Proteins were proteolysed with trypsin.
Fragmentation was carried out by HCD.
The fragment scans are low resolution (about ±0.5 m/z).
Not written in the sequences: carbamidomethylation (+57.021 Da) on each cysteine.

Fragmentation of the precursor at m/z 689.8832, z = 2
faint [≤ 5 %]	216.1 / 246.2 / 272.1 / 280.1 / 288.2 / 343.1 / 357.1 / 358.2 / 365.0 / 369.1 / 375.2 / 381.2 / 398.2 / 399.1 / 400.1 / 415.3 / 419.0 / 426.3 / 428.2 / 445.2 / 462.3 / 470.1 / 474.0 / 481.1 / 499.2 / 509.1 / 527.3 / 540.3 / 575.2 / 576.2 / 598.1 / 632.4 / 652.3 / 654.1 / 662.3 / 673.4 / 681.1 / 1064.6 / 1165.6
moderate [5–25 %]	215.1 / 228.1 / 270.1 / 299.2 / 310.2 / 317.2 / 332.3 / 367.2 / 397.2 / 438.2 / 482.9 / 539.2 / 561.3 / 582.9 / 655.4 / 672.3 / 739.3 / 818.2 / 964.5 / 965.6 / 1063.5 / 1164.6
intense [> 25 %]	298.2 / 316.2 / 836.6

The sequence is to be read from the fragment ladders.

The precursor m/z of 689.8832 at charge 2+ translates to a neutral mass of 1377.752 Da.

y series | from C-terminus | start H2O + H+ (19.018):
y2 310.2: +291.2 = possibly C(+57.02) + M, or K/Q + Y
y3 367.2: +57.0 = G
y4 438.2: +71.0 = A
y5 539.2: +101.0 = T
y6 652.3: +113.1 = L/I
y7 739.3: +87.0 = S
y8 836.6: +97.3 = P
y9 964.5: +127.9 = K/Q
y10 1063.5: +99.0 = V
y11 1164.6: +101.1 = T
Gap from the last y ion to MH+: 214.2 = possibly D + V, or L/I + T

b series, read from the N-terminus, starting from a proton (1.007):
b2 215.1: +214.1 = possibly D + V, or L/I + T
b3 316.2: +101.1 = T
b4 415.3: +99.1 = V

Reading, N- to C-terminus: <gap 214.1>TV(K/Q)PSLTAG<gap 291.2> (unresolved stretches are given as masses). Any L could be I.

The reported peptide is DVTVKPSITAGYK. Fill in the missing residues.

214.1: DV, 214.095 by calculation
291.2: YK, 291.158 by calculation
Total: 1377.750 Da calculated, 1377.752 Da from the precursor.

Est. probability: 99%
Annotation: {"215.1": "b_2", "288.2": "a_3", "298.2": "b_3-H2O", "310.2": "y_2", "316.2": "b_3", "367.2": "y_3", "397.2": "b_4-H2O", "398.2": "b_4-H2O 13C", "415.3": "b_4", "438.2": "y_4", "482.9": "y_9^2", "539.2": "y_5", "540.3": "y_5 13C", "582.9": "y_11^2", "652.3": "y_6", "739.3": "y_7", "836.6": "y_8", "964.5": "y_9", "965.6": "y_9 13C", "1063.5": "y_10", "1064.6": "y_10 13C", "1164.6": "y_11", "1165.6": "y_11 13C"}